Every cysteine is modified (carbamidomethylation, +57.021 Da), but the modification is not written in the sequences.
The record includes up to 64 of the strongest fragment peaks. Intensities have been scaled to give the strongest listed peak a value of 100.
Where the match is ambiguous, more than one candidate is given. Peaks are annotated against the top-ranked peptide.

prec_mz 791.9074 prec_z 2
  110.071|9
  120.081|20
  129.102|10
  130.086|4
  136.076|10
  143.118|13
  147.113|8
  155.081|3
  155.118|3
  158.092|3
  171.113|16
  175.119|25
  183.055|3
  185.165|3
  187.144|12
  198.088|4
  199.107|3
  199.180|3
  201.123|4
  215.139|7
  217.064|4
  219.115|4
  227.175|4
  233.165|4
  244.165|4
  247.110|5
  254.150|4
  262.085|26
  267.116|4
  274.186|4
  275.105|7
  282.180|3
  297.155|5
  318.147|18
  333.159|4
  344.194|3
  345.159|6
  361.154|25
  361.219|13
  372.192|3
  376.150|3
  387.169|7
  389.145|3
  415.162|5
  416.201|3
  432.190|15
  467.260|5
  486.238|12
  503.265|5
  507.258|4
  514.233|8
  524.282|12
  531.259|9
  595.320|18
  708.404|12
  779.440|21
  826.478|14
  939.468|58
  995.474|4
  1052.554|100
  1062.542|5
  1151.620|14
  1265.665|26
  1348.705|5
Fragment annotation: 136.076 is imm. Y | 143.118 is a2 | 158.092 is y1-NH3 | 171.113 is b2 | 175.119 is y1 | 219.115 is internal-VM(+15.99)-CO | 247.110 is internal-VM(+15.99) | 254.150 is b3-CH4SO | 262.085 is internal-M(+15.99)N | 274.186 is y2 | 318.147 is b3 | 344.194 is y3-NH3 | 345.159 is internal-LCA | 361.154 is internal-VM(+15.99)N | 361.219 is y3 | 415.162 is b4-NH3 | 432.190 is b4 | 467.260 is b5-CH4SO | 503.265 is a5 | 507.258 is y4-NH3 | 514.233 is b5-NH3 | 524.282 is y4 | 531.259 is b5 | 595.320 is y5 | 708.404 is y6 | 779.440 is y7 | 939.468 is y8 | 1052.554 is y9 | 1151.620 is y10 | 1265.665 is y11 | 1348.705 is y12-CH4SO
Top hit: AVM(+15.99)NVLCALAYSVR
Reliability: 99%
Modifications: oxidation on M3
Elemental formula: C68H115N19O20S2
Calculated monoisotopic mass: 1581.8007 Da
Error: -0.3 ppm
Bonds covered: 12 of 13
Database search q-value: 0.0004
Observed mass: 1581.800 Da

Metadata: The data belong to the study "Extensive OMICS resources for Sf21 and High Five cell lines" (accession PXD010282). Species listed for the study: Spodoptera frugiperda and Trichoplusia ni. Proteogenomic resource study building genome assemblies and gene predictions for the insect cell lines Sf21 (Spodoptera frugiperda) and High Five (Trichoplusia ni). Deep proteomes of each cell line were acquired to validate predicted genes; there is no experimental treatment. The digesting enzyme was trypsin. The software merged each recognised isotope cluster into one peak at charge 1.